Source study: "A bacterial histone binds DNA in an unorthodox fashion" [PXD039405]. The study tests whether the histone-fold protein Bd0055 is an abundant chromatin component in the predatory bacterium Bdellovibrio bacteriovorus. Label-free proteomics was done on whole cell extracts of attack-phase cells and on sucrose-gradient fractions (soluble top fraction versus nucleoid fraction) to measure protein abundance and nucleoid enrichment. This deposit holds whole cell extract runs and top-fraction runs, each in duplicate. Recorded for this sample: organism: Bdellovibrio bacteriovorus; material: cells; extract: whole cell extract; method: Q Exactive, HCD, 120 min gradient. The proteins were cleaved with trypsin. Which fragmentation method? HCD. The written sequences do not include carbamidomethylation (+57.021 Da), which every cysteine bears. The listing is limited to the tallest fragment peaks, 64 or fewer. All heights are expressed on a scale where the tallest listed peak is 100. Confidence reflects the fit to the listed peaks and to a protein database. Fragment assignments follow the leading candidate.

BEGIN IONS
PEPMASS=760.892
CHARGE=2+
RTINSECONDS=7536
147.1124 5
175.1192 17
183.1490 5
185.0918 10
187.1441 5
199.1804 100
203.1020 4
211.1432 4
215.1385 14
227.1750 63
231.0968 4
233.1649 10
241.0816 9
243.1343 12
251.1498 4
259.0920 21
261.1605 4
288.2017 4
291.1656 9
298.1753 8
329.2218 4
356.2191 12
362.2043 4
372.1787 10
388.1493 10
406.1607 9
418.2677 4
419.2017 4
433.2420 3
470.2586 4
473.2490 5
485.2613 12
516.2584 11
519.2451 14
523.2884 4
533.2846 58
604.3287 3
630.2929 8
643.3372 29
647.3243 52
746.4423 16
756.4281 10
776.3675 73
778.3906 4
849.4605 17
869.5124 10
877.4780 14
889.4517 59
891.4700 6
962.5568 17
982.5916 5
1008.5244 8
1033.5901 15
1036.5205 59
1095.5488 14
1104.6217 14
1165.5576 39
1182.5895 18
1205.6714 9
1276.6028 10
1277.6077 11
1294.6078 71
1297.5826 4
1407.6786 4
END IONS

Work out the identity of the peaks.
y1 175.1192, y4 533.2846, y5 647.3243, y6 776.3675, y7 889.4517, y8 1036.5205, y9 1165.5576, y10 1294.6078, y11 1407.6786, b2 227.1750, b3 356.2191, b4 485.2613, y3-NH3 419.2017, y4-NH3 516.2584, y5-NH3 630.2929, y10-H2O 1276.6028, a2 199.1804, IE-CO internal 215.1385, EE-CO internal 231.0968, FL-CO internal 233.1649, EE-H2O internal 241.0816, IE internal 243.1343, EE internal 259.0920, FL internal 261.1605, IEE internal 372.1787, EEF-H2O internal 388.1493, EEF internal 406.1607, IEEF internal 519.2451, y10-H2O isotope 1277.6077

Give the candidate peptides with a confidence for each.
LIEEFLENPNFR
Match probability: 99%
Looks chimeric with: ILLSSMMGSAITAVK, 2+, precursor 761.43. Ions: y1 147.1124, y4 418.2677, y8 746.4423, y9 877.4780, y10 1008.5244, y11 1095.5488, y12 1182.5895